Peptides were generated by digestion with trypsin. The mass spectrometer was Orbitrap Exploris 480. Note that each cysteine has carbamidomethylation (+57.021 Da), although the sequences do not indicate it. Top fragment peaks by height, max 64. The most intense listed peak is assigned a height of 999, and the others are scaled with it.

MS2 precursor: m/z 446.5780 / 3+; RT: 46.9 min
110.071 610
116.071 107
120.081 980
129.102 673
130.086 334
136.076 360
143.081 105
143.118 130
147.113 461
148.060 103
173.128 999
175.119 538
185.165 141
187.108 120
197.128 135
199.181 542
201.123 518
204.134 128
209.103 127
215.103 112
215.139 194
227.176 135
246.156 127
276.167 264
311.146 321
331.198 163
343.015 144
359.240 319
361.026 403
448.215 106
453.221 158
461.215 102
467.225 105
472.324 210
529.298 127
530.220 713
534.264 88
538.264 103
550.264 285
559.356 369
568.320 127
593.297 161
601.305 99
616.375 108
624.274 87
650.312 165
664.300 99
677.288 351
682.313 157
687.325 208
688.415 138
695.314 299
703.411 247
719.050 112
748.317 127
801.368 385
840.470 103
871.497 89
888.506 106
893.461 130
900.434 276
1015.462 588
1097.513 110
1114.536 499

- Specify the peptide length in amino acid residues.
  13 residues long.

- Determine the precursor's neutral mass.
  Multiplying (m/z − 1.00728) by 3 gives a neutral mass of 1336.712 Da.

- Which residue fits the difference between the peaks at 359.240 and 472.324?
  gap=113.084; residue=leucine or isoleucine (L/I); residue mass=113.084

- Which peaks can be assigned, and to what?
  {"110.071": "imm(H)", "173.128": "a2", "175.119": "y1", "201.123": "b2", "246.156": "y2", "359.240": "y3", "467.225": "b4", "472.324": "y4", "538.264": "b5", "559.356": "y5", "664.300": "b7-H2O", "682.313": "b7", "871.497": "y9"}

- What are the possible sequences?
  SIEHASGPSLIAR
Reliability: near certain, 99%